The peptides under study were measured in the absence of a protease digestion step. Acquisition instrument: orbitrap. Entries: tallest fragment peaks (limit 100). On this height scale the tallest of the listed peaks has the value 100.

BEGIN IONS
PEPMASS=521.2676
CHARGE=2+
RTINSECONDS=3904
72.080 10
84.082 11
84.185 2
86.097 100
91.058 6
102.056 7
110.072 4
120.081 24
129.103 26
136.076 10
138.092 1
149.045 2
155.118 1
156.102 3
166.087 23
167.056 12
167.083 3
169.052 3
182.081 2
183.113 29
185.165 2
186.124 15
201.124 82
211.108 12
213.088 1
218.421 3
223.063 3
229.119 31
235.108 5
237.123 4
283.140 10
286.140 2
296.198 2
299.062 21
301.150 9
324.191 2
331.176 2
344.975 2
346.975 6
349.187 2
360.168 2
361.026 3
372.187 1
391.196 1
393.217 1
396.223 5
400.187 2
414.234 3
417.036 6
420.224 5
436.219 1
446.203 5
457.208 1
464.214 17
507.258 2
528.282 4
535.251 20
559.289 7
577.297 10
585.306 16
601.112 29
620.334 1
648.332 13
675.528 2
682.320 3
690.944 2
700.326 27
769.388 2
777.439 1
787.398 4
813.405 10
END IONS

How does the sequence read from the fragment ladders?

For the precursor at m/z 521.2676 in charge state 2+, the neutral mass is 1040.521 Da.

y series, C-terminal residue first, counted from water plus a proton (19.018):
y1 166.087: +147.069 = F
y2 237.123: +71.036 = A
y3 400.187: +163.064 = Y
y4 528.282: +128.095 = K
y5 585.306: +57.024 = G
y6 700.326: +115.020 = D
From the final y ion to the whole peptide (MH+): 341.20 = residues not identified by this step

Result: (341.20 Da)DGKYAF, incomplete where a mass is shown.

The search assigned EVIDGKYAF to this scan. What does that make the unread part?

341.20: EVI, 341.195 by calculation
Whole peptide: calculated 1040.518 Da, measured 1040.521.

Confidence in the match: 99%
Peak labels:
- 72.080: V immonium
- 84.082: K-NH3 immonium
- 86.097: L/I immonium
- 102.056: a1+
- 120.081: F immonium
- 136.076: Y immonium
- 166.087: y1+
- 186.124: internal-GK
- 201.124: a2+
- 211.108: b2-H2O+
- 229.119: b2+
- 235.108: internal-YA
- 237.123: y2+
- 286.140: internal-IDG
- 301.150: internal-DGK
- 324.191: b3-H2O+
- 349.187: internal-GKY
- 400.187: y3+
- 414.234: internal-IDGK
- 420.224: internal-GKYA
- 464.214: internal-DGKY
- 528.282: y4+
- 585.306: y5+
- 682.320: y6-H2O+
- 700.326: y6+
- 787.398: b7-H2O+